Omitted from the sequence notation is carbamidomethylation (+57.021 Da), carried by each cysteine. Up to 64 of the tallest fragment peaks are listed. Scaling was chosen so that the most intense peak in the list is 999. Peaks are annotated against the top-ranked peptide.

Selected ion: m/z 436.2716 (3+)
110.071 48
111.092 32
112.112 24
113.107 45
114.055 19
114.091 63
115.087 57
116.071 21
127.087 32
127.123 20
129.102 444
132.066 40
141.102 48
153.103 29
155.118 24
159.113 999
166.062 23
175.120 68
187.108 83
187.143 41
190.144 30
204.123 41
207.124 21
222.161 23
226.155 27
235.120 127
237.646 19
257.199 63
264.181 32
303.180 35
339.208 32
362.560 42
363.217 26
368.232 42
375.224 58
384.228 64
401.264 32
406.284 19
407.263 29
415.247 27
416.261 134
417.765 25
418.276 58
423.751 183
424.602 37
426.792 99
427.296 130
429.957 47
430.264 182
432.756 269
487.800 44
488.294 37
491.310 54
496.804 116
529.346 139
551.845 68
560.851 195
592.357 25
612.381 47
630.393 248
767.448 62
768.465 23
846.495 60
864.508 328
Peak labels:
175.120,y1 +R
303.180,y2 +Q
416.261,y3 +L
529.346,y4 +L
630.393,y5 +T
767.448,y6 +H
384.228,y6^2+
864.508,y7 +P
432.756,y7^2+
496.804,y8^2+ +K
560.851,y9^2+ +K
187.108,b2 +SV
339.208,b6^2+
612.381,y5-H2O
375.224,y6-H2O^2+
846.495,y7-H2O
423.751,y7-H2O^2+
487.800,y8-H2O^2+
488.294,y8-NH3^2+
551.845,y9-H2O^2+
159.113,a2
430.264,p-H2O^3+
207.124,internal PH-CO
226.155,internal KP
235.120,internal PH
257.199,internal KK
363.217,internal KPH
491.310,internal KKPH
110.071,H immonium
ID: SVKKPHTLLQR [99%]
Theoretical neutral mass: 1305.7881 Da; Precursor error: +3.7 ppm; Share of listed intensity explained: 69%; Bonds covered: 9 of 10; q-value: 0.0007; Source protein: GMP synthase [glutamine-hydrolyzing] (GMPS, P49915); Protein's organism: Homo sapiens; Measured neutral mass: 1305.793 Da; Order not shown by the fragments: S1-V2

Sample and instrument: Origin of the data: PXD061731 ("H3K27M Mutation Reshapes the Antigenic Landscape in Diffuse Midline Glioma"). Species sampled: Homo sapiens. Conditions of this sample: strain: BT245; material: cells; genotype: H3K27M knockout (mutant H3F3A allele disrupted); health: diffuse midline glioma, H3K27-altered; treatment: untreated; medium: tumour stem medium; extract: HLA class I immunoprecipitation (W6/32). These peptides were analyzed without prior protease digestion. Acquisition details: instrument Orbitrap Exploris 480, fragmentation HCD.